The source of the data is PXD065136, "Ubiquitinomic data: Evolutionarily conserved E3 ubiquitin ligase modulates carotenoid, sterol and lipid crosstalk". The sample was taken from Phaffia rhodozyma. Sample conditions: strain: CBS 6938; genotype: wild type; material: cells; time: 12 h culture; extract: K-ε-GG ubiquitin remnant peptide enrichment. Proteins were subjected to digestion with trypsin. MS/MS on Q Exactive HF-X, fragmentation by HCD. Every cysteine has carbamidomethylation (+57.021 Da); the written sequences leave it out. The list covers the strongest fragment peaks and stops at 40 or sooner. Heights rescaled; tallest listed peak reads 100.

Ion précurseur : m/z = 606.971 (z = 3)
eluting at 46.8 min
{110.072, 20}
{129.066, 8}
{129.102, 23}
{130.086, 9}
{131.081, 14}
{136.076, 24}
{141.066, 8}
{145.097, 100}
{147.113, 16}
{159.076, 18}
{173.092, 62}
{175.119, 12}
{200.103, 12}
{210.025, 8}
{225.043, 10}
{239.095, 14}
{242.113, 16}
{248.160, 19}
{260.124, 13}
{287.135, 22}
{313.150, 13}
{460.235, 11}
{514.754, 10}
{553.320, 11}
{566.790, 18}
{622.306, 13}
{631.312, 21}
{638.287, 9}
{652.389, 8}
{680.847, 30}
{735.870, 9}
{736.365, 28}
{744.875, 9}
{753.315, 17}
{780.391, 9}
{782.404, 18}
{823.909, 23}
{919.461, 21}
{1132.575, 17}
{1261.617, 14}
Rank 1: TASAQVEGGVHGLNSYTK - 0.99
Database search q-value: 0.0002 | Protein: Inosine-5'-monophosphate dehydrogenase (A0A0F7SXB9) | Protein positions: 513-530 | Measured neutral mass: 1817.891 Da
Assigned peaks: 110.07 is imm. H | 129.10 is y1-H2O | 130.09 is y1-NH3 | 131.08 is AS-CO internal | 136.08 is imm. Y | 141.07 is AS-H2O internal | 145.10 is a2 | 147.11 is y1 | 159.08 is AS internal | 173.09 is b2 | 200.10 is AQ internal | 242.11 is b3-H2O | 248.16 is y2 | 260.12 is b3 | 287.14 is SAQ internal | 313.15 is b4-H2O | 460.24 is y8^2 | 566.79 is y11^2 | 622.31 is y12-H2O^2 | 631.31 is y12^2 | 680.85 is y13^2 | 735.87 is y14-H2O^2 | 736.37 is y14-NH3^2 | 744.88 is y14^2 | 780.39 is y15^2 | 782.40 is y7 | 823.91 is y16^2 | 919.46 is y8 | 1132.58 is y11 | 1261.62 is y12